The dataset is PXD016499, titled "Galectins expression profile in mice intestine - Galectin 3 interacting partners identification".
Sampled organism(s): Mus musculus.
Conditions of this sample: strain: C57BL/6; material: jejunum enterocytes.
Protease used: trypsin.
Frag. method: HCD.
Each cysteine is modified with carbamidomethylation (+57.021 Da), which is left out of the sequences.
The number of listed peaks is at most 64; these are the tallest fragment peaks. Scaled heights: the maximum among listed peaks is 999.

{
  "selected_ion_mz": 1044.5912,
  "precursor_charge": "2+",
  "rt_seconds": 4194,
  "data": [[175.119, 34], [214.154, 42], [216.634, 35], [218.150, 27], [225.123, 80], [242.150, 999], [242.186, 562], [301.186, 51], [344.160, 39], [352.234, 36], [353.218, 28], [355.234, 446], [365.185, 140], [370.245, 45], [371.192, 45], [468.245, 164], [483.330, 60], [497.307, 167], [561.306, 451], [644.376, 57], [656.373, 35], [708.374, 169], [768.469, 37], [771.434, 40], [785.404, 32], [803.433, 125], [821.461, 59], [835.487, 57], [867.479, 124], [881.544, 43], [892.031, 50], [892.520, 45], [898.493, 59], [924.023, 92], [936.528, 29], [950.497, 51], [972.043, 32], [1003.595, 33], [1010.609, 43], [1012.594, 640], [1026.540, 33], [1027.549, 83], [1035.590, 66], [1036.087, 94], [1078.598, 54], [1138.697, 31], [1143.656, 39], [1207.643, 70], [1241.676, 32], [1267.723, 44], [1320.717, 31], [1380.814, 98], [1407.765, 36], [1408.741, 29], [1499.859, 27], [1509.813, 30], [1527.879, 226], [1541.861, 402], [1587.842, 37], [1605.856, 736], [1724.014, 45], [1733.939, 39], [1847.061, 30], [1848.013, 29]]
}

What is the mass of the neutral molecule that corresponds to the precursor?
Taking the proton mass 1.00728 off the m/z and then multiplying by 2 gives 2087.168 Da.

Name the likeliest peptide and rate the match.
IQLKPTSIEKEIFPVM[+15.9949]AK
Chance of being right: 99%
Also possible: -

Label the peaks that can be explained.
{"214.154": "a2", "218.150": "y2", "225.123": "b2-NH3", "242.150": "b2", "242.186": "int(LK)", "301.186": "y3-CH4SO", "355.234": "b3", "365.185": "y3", "370.245": "int(QLK)", "483.330": "b4", "497.307": "y5-CH4SO", "561.306": "y5", "644.376": "y6-CH4SO", "708.374": "y6", "768.469": "b7", "771.434": "y14-CH4SO++", "803.433": "y14++", "821.461": "y7", "867.479": "y15++", "881.544": "b8", "924.023": "y16++", "950.497": "y8", "1012.594": "prec-CH4SO++", "1035.590": "prec-H2O++", "1036.087": "prec-NH3++", "1078.598": "y9", "1138.697": "b10", "1207.643": "y10", "1267.723": "b11", "1320.717": "y11", "1380.814": "b12", "1407.765": "y12", "1527.879": "b13", "1541.861": "y14-CH4SO", "1587.842": "y14-H2O", "1605.856": "y14", "1724.014": "b15", "1733.939": "y15", "1847.061": "y16"}